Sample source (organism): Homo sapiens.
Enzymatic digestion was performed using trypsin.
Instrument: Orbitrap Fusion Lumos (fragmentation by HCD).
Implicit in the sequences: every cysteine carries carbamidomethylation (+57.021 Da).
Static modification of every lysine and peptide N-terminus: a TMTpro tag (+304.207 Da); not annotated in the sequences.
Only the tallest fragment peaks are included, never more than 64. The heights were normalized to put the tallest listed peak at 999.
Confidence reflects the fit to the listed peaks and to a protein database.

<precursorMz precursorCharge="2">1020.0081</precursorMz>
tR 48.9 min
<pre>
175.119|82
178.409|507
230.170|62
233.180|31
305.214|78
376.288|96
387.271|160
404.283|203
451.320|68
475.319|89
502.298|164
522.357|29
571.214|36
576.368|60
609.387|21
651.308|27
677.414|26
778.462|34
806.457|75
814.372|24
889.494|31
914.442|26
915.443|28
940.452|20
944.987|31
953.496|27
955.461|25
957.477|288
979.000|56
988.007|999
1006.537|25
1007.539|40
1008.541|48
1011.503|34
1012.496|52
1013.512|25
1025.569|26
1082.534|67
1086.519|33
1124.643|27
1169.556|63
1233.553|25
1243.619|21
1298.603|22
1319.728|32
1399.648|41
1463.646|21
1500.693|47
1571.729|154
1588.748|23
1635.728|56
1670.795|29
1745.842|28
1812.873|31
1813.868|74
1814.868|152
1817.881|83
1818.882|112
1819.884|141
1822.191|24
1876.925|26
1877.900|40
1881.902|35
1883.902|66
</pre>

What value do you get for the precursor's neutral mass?
Result 2038.002 Da; calc: (m/z − 1.00728) × 2.

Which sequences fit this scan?
- VATTEM(ox)EPGWDDLVR	0.99

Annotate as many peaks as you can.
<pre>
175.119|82 y1
178.409|507 unknown
230.170|62 unknown
233.180|31 unknown
305.214|78 intact tag
376.288|96 a1
387.271|160 y3
404.283|203 b1
451.320|68 unknown
475.319|89 b2
502.298|164 y4
522.357|29 unknown
571.214|36 int(PGWDD)
576.368|60 b3
609.387|21 unknown
651.308|27 unknown
677.414|26 b4
778.462|34 a5
806.457|75 b5
814.372|24 unknown
889.494|31 b6-CH4SO
914.442|26 unknown
915.443|28 unknown
940.452|20 y8-NH3
944.987|31 unknown
953.496|27 b6
955.461|25 unknown
957.477|288 y8
979.000|56 unknown
988.007|999 prec-CH4SO²⁺
1006.537|25 unknown
1007.539|40 unknown
1008.541|48 unknown
1011.503|34 unknown
1012.496|52 unknown
1013.512|25 unknown
1025.569|26 unknown
1082.534|67 b7
1086.519|33 y9
1124.643|27 unknown
1169.556|63 y10-CH4SO
1233.553|25 y10
1243.619|21 unknown
1298.603|22 y11-CH4SO
1319.728|32 unknown
1399.648|41 y12-CH4SO
1463.646|21 y12
1500.693|47 y13-CH4SO
1571.729|154 y14-CH4SO
1588.748|23 b12-CH4SO
1635.728|56 y14
1670.795|29 unknown
1745.842|28 unknown
1812.873|31 unknown
1813.868|74 unknown
1814.868|152 unknown
1817.881|83 unknown
1818.882|112 unknown
1819.884|141 unknown
1822.191|24 unknown
1876.925|26 unknown
1877.900|40 unknown
1881.902|35 unknown
1883.902|66 unknown
</pre>

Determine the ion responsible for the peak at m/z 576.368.
m/z 576.368 is labelled b3, which refers to the first 3 residues (VAT), charge 1+.

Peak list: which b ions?
b1, b2, b3, b4, b5, b6 and b7.

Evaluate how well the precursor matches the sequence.
That is an error of +0.7 ppm, since the calculated m/z is 1020.0074.